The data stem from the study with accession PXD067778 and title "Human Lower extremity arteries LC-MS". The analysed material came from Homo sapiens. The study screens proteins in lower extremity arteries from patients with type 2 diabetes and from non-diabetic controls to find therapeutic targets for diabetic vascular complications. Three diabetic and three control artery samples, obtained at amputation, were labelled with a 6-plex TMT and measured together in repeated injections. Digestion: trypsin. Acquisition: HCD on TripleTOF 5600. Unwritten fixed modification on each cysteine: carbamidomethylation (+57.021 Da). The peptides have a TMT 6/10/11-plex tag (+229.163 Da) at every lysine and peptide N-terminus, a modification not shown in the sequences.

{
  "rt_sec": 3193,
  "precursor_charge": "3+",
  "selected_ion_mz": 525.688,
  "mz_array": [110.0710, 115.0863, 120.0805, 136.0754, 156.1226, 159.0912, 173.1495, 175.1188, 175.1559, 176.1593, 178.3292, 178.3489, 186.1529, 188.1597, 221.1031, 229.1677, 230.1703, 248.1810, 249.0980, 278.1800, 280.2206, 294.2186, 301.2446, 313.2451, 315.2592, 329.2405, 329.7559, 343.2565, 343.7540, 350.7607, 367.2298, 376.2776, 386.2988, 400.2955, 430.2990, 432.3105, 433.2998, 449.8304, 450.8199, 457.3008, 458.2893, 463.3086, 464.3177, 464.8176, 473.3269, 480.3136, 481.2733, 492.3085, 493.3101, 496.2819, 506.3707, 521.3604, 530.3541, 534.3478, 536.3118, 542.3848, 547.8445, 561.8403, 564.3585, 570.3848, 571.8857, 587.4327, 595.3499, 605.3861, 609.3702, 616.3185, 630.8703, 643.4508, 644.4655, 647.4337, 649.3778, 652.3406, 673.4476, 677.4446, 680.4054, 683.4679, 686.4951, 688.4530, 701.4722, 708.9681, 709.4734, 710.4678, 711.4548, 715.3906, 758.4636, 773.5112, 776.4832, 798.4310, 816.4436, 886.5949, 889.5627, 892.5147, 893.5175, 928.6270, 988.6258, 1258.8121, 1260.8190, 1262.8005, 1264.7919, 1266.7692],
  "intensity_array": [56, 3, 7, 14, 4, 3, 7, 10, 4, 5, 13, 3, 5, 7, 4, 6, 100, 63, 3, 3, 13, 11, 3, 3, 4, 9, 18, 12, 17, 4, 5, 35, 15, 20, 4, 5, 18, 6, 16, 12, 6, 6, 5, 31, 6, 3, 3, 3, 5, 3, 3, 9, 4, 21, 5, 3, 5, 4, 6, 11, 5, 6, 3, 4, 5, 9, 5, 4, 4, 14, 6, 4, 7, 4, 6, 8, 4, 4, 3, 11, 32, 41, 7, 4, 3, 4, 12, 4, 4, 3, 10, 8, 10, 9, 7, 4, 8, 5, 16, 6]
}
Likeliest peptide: KVLELTGK
Chance of being right: 0.99
Explained intensity: 33%
Bond coverage: 7 of 7
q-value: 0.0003
Neutral mass: 1574.042 Da
Residues the ladder does not order: none
Annotated peaks: tag ion = 230.1703; b(1)++ = 294.2186; b(2)++ = 343.7540; y(1) = 376.2776; b(3)++ = 400.2955; y(2) = 433.2998; b(4)++ = 464.8176; b(5)++ = 521.3604; y(3) = 534.3478; b(6)++ = 571.8857; b(1) = 587.4327; y(4) = 647.4337; b(2) = 686.4951; y(5)-H2O = 758.4636; y(5) = 776.4832; y(6) = 889.5627; b(4) = 928.6270; y(7) = 988.6258